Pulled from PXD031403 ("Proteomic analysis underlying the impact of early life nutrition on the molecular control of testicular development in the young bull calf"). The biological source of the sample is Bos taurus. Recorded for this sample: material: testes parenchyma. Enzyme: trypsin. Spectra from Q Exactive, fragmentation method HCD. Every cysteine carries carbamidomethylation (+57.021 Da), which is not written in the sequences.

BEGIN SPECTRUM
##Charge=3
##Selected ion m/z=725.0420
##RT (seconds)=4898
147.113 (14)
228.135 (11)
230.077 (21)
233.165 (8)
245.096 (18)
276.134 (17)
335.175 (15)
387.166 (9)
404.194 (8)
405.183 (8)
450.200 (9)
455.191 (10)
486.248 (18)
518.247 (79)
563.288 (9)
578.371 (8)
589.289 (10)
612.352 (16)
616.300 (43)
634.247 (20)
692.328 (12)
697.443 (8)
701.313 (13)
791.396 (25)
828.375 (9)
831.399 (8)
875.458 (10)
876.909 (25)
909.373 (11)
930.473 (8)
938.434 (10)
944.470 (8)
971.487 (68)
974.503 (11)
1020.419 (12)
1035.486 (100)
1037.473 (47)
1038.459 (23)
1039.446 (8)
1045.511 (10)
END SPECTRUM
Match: INNAAFEAVVVTNTIPQEDK
Certainty: 0.90
Molecular formula: C95H153N25O33
Theoretical neutral mass: 2172.1063 Da
Error: -1.0 ppm
Order taken from the database: I1-N2, N3-A8, N13-I15, P16-D19
Peak identities:
  147.113 y1
  616.300 y5
  944.470 y8
  1045.511 y9
  228.135 b2
  831.399 b8
  930.473 b9